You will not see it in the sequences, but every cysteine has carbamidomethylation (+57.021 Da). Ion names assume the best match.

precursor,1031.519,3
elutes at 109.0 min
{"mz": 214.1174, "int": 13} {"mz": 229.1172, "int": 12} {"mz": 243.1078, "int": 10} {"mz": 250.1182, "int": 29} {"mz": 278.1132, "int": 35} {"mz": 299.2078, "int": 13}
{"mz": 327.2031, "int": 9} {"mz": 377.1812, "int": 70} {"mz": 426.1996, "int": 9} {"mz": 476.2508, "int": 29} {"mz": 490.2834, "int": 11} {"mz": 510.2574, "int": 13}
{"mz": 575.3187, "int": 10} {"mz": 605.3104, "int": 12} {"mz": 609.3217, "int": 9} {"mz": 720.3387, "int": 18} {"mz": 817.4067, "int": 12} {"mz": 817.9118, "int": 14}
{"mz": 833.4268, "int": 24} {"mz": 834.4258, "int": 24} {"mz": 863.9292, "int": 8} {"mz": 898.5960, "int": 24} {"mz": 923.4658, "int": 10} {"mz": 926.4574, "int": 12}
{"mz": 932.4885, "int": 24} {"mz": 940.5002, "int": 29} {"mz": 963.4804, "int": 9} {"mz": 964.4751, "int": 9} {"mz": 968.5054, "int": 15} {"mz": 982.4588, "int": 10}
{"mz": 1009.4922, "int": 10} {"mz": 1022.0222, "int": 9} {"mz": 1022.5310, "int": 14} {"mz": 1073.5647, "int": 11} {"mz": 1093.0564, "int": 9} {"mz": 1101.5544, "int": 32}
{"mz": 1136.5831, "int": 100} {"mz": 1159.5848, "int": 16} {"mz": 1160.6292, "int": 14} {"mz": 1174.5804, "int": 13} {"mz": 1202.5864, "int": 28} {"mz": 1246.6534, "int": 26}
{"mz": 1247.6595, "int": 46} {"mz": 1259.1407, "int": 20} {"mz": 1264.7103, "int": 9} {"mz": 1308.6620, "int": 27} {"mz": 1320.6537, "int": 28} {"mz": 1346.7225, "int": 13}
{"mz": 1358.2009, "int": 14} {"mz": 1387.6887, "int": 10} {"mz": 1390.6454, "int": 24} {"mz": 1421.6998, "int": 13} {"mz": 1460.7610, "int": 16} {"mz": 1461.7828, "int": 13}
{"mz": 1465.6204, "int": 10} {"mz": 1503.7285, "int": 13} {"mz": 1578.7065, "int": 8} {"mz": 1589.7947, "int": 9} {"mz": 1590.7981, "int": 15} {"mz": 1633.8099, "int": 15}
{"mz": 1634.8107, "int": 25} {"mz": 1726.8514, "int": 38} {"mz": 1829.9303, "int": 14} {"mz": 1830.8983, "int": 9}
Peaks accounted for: 982.46 y10, 1320.65 y13, 1421.70 y14, 1726.85 y17, 863.93 y17(2+), 1101.55 y22(2+), 1202.59 y24(2+), 1308.66 y26(2+), 1358.20 y27(2+), 278.11 b2, 377.18 b3, 476.25 b4, 575.32 b5, 250.12 a2
Proposed peptide: NYVVVLSDGPALHPAHTPQISYTGPSASGR selected as M+1
Estimated confidence: 0.90
Mods: none
Monoisotopic mass: 3090.5523 Da
Share of listed intensity explained: 31%
Protein's organism: Mus musculus
Observed mass: 3091.535 Da (M+1 peak)
Order taken from the database: N1-Y2, S7-D8, G9-H13, P14-H16, P18-I20, S21-R30

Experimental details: The sample was obtained from Mus musculus. Sample conditions: genotype: wild type. The peptides result from digestion with trypsin. Instrument = Q Exactive Plus; fragmentation = HCD.